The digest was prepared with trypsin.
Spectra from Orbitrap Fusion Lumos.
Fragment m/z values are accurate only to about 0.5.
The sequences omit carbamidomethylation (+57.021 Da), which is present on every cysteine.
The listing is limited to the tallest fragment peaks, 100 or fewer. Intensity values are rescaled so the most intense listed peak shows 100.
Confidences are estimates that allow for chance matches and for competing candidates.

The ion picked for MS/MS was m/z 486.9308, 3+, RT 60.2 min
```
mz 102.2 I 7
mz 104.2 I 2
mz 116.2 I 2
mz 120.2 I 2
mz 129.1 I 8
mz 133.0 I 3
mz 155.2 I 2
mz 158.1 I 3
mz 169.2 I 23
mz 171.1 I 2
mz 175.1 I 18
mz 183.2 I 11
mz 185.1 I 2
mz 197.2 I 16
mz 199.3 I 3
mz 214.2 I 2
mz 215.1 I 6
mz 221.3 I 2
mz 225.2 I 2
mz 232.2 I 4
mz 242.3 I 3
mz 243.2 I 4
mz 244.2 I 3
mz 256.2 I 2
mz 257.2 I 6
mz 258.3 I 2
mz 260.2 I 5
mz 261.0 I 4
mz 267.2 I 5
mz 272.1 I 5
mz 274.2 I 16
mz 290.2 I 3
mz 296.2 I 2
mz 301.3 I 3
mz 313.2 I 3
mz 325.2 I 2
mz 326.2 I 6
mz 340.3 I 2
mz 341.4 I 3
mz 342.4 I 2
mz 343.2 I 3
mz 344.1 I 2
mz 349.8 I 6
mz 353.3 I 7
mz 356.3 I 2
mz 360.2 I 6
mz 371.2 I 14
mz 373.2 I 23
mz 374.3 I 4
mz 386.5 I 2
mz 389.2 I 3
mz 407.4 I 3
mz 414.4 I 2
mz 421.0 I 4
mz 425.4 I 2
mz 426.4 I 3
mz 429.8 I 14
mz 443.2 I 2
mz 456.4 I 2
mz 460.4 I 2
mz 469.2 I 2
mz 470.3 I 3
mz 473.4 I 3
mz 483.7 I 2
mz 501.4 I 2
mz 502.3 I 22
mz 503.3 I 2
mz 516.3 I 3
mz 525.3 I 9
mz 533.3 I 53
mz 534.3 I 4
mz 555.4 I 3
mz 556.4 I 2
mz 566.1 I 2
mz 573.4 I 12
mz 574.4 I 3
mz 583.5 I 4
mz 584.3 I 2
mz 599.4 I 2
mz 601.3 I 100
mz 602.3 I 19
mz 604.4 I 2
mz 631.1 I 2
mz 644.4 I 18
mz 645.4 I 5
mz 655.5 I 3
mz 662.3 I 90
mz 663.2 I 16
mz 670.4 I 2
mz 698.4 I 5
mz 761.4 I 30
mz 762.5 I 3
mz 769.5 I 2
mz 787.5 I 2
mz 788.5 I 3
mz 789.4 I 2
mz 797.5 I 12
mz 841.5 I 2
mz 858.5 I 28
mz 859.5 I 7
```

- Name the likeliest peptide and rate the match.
  KLEMVPVECVVR - 99%

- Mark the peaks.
  175.1: y1 | 274.2: y2 | 373.2: y3 | 533.3: y4 | 662.3: y5 | 761.4: y6 | 858.5: y7 | 429.8: y7++ | 242.3: b2 | 371.2: b3 | 502.3: b4 | 601.3: b5 | 698.4: b6 | 349.8: b6++ | 797.5: b7 | 158.1: y1-NH3 | 257.2: y2-NH3 | 516.3: y4-NH3 | 644.4: y5-H2O | 353.3: b3-H2O | 214.2: a2 | 573.4: a5 | 374.3: y3 isotope | 503.3: b4 isotope | 534.3: y4 isotope | 602.3: b5 isotope | 663.2: y5 isotope | 762.5: y6 isotope | 859.5: y7 isotope

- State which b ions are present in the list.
  b2, b3, b4, b5, b6 and b7.

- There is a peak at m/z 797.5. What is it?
  m/z 797.5 is due to b7, that is, the first 7 residues (KLEMVPV), charge 1+.